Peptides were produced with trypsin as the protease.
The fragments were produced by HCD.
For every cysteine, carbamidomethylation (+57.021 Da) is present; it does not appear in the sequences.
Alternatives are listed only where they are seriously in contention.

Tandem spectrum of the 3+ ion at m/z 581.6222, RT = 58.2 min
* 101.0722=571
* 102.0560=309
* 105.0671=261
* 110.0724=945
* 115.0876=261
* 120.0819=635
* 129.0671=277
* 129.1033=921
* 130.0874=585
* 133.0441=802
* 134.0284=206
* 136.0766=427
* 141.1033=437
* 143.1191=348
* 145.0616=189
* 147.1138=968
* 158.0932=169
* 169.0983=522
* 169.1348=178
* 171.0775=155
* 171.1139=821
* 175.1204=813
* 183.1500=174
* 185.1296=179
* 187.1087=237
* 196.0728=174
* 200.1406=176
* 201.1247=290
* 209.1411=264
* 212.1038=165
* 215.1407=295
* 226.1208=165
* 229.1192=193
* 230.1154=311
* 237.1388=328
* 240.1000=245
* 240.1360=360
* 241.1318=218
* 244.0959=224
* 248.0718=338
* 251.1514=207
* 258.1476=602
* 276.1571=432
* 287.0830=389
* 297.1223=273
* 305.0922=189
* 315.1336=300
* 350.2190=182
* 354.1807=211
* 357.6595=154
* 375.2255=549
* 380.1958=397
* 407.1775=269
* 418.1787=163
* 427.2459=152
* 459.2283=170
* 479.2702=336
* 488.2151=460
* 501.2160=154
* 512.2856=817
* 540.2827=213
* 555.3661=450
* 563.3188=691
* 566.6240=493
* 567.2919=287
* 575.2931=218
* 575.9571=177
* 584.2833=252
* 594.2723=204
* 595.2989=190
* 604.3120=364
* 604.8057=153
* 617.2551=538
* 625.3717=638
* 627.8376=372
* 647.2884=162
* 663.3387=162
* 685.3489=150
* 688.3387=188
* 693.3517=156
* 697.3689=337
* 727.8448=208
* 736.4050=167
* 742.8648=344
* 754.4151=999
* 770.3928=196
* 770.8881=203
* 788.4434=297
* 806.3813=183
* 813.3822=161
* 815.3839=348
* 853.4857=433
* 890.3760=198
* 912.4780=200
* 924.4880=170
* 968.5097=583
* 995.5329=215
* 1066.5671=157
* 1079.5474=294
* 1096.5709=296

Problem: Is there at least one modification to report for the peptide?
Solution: Yes. The peptide carries the following: deamidation on Q14.

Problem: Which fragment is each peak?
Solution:
101.0722	Imm-Q
102.0560	Imm-E
110.0724	Imm-H
129.1033	y1-H2O
130.0874	y1-NH3
133.0441	Imm-C(cam)
143.1191	a2
147.1138	y1
171.1139	b2
240.1360	b3-H2O
258.1476	b3
276.1571	y2
287.0830	internal GSC-H2O
305.0922	internal GSC
350.2190	internal LHV
375.2255	y3
380.1958	internal ELH
418.1787	b4
427.2459	y7^2
501.2160	b5-H2O
512.2856	y4
604.3120	y10-NH3^2
625.3717	y5
647.2884	b6
663.3387	y11^2
736.4050	y6-H2O
754.4151	y6
806.3813	y14-H2O^2
815.3839	y14^2
853.4857	y7
890.3760	b8
968.5097	y8
1079.5474	y9-NH3
1096.5709	y9

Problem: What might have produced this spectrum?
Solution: IGSCTQQDVELHVQ[Deamidated]K
Reliability: near certain, 99%

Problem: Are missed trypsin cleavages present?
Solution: It has none.

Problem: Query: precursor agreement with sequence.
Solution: Expected m/z 581.6174; deviation +8.2 ppm.